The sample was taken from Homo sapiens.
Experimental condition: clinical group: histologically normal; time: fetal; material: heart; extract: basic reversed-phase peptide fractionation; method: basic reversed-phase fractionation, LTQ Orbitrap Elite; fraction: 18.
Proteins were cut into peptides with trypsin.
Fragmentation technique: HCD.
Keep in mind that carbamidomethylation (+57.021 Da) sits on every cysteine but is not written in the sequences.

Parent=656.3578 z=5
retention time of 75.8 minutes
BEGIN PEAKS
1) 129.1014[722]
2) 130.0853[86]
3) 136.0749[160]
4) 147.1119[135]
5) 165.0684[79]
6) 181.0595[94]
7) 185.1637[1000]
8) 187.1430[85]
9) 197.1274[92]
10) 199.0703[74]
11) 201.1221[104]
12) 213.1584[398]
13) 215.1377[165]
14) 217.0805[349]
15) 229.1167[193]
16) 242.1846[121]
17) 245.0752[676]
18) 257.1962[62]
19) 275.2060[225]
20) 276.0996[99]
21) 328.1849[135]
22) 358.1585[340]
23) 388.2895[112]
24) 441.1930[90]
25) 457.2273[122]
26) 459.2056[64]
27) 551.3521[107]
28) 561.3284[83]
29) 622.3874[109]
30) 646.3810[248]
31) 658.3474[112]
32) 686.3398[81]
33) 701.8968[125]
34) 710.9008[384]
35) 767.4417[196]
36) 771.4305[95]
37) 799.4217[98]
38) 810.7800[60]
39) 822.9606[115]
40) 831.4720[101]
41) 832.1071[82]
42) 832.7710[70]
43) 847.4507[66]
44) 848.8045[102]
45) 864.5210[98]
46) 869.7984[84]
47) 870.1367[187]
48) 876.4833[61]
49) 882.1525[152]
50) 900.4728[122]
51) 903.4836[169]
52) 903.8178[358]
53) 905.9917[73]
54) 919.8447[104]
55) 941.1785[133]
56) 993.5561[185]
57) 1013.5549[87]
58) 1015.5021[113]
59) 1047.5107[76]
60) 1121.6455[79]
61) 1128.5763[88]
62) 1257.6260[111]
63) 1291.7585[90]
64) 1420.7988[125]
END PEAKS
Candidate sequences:
  VLDELTLARTDLEM[+15.9949]QIEGLKEELAYLKK | secure, 99%
Theoretical neutral mass: 3276.7527 Da | Intensity explained: 82% | Source protein: Keratin, type I cytoskeletal 19 (KRT19, P08727) | Location: 189-216 | Taxon: Homo sapiens
Fragment ions: y1 +K (147.1119), y2 +K (275.2060), y3 +L (388.2895), y4 +Y (551.3521), y5 +A (622.3874), y7 +EL (864.5210), y8 +E (993.5561), y9 +K (1121.6455), y9^2+ (561.3284), y11 +GL (1291.7585), y11^2+ (646.3810), y12 +E (1420.7988), y12^2+ (710.9008), y13^2+ +I (767.4417), y14^2+ +Q (831.4720), y21^3+ (832.1071), y22^3+ +L (869.7984), y23^3+ +T (903.4836), y24^3+ +L (941.1785), b2 +VL (213.1584), b3 +D (328.1849), b4 +E (457.2273), y1-18 (129.1014), y1-17 (130.0853), y2-18 (257.1962), y12-18^2+ (701.8968), y14-17^2+ (822.9606), a2 (185.1637), LT-28 internal (187.1430), LT-18 internal (197.1274), TD-18 internal (199.0703), LD-28 internal (201.1221), LT internal (215.1377), TD internal (217.0805), LD internal (229.1167), LK internal (242.1846), DE internal (245.0752), M[+15.9949]Q internal (276.0996), LDE internal (358.1585), DELT internal (459.2056), Y immonium (136.0749), y22^3+ isotope (870.1367), y23^3+ isotope (903.8178)